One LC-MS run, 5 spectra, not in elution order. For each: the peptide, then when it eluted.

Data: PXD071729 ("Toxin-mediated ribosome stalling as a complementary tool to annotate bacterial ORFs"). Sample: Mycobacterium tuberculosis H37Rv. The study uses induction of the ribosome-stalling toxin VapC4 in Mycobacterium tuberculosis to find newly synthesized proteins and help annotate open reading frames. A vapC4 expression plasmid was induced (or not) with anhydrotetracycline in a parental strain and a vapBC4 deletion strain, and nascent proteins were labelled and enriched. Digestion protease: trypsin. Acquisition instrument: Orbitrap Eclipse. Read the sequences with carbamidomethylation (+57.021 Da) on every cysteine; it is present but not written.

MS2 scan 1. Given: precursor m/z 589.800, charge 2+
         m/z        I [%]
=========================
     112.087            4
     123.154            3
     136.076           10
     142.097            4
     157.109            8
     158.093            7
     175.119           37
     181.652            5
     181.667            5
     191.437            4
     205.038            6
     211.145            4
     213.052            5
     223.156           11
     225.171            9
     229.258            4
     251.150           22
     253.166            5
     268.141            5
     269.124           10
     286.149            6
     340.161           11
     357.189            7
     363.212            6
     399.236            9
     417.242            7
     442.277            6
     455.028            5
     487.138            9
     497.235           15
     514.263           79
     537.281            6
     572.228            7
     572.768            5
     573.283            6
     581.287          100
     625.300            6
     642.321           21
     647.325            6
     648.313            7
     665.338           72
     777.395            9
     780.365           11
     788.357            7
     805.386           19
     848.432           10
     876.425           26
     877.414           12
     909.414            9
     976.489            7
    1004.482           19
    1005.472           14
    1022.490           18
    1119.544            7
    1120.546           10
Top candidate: RLEDQYAQR
Confidence: high
Interpreted peaks: 112.09 -> R-NH3 immonium, 136.08 -> Y immonium, 157.11 -> y1-H2O, 158.09 -> y1-NH3, 175.12 -> y1, 253.17 -> b2-NH3, 286.15 -> y2-NH3, 357.19 -> y3-NH3, 399.24 -> b3, 497.24 -> b4-NH3, 514.26 -> b4, 537.28 -> y4, 581.29 -> precursor-NH3++, 625.30 -> b5-NH3, 642.32 -> b5, 648.31 -> y5-NH3, 665.34 -> y5, 777.40 -> a6, 780.37 -> y6, 788.36 -> b6-NH3, 805.39 -> b6, 848.43 -> a7, 876.43 -> b7, 909.41 -> y7, 976.49 -> a8, 1004.48 -> b8, 1005.47 -> y8-NH3, 1022.49 -> y8
Retention time: 29.0 min

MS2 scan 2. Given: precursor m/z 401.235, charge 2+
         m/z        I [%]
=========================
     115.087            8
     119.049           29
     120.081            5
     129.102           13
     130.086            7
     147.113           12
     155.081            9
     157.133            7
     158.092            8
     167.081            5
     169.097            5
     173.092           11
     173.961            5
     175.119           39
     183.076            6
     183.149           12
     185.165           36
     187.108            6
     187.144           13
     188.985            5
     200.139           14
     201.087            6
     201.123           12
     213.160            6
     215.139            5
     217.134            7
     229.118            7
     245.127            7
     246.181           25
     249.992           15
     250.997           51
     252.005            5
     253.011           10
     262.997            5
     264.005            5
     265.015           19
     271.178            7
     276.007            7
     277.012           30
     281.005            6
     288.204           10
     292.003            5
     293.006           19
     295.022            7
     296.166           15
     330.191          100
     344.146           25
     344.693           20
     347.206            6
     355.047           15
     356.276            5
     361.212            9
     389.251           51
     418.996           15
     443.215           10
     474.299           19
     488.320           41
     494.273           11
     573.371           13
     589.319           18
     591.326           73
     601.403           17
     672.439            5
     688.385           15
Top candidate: LPPFATR
Confidence: fairly high
Interpreted peaks: 120.08 -> F immonium, 158.09 -> y1-NH3, 175.12 -> y1, 183.15 -> a2, 296.17 -> y5++, 344.69 -> y6++, 347.21 -> y3, 494.27 -> y4, 591.33 -> y5, 688.39 -> y6
Another precursor seems to contribute: EALVTIR/2 at m/z 401.25, with 201.09 -> b2, 288.20 -> y2, 389.25 -> y3, 488.32 -> y4, 601.40 -> y5, 672.44 -> y6
Retention time: 56.4 min

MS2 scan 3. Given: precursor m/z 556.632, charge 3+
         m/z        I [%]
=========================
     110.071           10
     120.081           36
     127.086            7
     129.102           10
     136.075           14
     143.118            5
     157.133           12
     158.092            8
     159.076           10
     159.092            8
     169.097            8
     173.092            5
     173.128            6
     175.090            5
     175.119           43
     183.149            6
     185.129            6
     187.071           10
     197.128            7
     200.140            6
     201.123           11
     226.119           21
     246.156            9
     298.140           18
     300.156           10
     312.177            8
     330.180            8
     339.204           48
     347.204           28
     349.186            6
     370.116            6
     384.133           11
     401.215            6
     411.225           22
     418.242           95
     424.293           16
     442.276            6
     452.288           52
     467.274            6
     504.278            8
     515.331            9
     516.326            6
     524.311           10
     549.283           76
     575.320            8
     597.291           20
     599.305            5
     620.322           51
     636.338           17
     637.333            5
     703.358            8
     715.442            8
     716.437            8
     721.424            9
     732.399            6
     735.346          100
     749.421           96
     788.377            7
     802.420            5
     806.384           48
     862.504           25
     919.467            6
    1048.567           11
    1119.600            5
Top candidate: LPQIPAELADAMATAR
Confidence: high
Interpreted peaks: 157.13 -> int. LA-CO, 158.09 -> y1-NH3, 159.08 -> int. AD-CO, 169.10 -> int. PA, 173.09 -> int. AT, 175.12 -> y1, 183.15 -> a2, 185.13 -> int. LA, 187.07 -> int. AD, 226.12 -> int. PQ, 246.16 -> y2, 298.14 -> int. PAE, 300.16 -> int. LAD, 330.18 -> y3-NH3, 339.20 -> b3, 347.20 -> y3, 401.22 -> y4-NH3, 411.23 -> int. IPAE, 418.24 -> y4, 424.29 -> a4, 452.29 -> b4, 549.28 -> y5, 597.29 -> int. PAELAD, 620.32 -> y6, 636.34 -> int. PQIPAE, 721.42 -> a7, 732.40 -> b7-NH3, 735.35 -> y7, 749.42 -> b7, 788.38 -> y8-H2O, 806.38 -> y8, 862.50 -> b8, 919.47 -> y9, 1048.57 -> b10, 1119.60 -> b11
Retention time: 106.7 min

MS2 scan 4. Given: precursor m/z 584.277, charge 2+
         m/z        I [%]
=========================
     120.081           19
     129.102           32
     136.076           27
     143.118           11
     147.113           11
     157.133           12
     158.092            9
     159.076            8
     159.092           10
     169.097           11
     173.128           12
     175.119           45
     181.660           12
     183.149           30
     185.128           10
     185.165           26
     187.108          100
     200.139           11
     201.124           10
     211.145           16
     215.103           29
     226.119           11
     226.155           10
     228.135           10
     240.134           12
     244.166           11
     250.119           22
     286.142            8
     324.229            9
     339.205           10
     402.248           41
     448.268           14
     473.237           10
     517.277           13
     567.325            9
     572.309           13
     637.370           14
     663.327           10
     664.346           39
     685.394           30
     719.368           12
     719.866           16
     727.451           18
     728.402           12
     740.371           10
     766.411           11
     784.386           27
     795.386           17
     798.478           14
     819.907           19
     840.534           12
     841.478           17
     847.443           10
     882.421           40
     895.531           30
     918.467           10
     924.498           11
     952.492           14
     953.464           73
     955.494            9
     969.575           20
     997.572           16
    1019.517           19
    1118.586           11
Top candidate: DVASMFDGVAR
Confidence: high
Interpreted peaks: 120.08 -> F immonium, 158.09 -> y1-NH3, 175.12 -> y1, 187.11 -> a2, 215.10 -> b2, 228.14 -> int. GVA, 286.14 -> b3, 402.25 -> y4, 517.28 -> y5, 664.35 -> y6, 795.39 -> y7, 882.42 -> y8, 953.46 -> y9
Another precursor seems to contribute: TGIPLLVDNPK/2 at m/z 583.84, with 147.11 -> y1, 159.08 -> b2, 244.17 -> y2, 473.24 -> y4, 572.31 -> y5, 685.39 -> y6, 798.48 -> y7, 895.53 -> y8
Retention time: 87.3 min

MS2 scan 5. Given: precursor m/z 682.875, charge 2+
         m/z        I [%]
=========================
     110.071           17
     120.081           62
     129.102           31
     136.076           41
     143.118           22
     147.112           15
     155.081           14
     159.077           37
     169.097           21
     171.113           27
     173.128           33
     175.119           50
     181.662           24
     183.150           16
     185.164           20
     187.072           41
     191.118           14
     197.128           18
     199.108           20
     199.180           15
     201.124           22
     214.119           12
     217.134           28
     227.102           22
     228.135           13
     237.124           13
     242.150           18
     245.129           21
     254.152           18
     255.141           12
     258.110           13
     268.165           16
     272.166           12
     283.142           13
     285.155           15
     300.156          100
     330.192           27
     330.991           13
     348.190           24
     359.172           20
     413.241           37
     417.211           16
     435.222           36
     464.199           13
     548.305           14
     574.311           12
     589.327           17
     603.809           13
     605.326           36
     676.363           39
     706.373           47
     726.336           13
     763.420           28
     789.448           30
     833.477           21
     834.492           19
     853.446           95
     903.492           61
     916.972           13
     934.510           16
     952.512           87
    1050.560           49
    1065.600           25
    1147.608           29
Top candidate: DALIVFTGLSGSGK
Confidence: high
Interpreted peaks: 120.08 -> F immonium, 129.10 -> y1-H2O, 143.12 -> int. GL-CO, 147.11 -> y1, 159.08 -> a2, 171.11 -> int. GL, 173.13 -> int. LS-CO, 187.07 -> b2, 201.12 -> int. LS, 300.16 -> b3, 348.19 -> y4, 413.24 -> b4, 417.21 -> y5-H2O, 435.22 -> y5, 548.31 -> y6, 605.33 -> y7, 706.37 -> y8, 853.45 -> y9, 934.51 -> y10-H2O, 952.51 -> y10, 1065.60 -> y11
Retention time: 99.7 min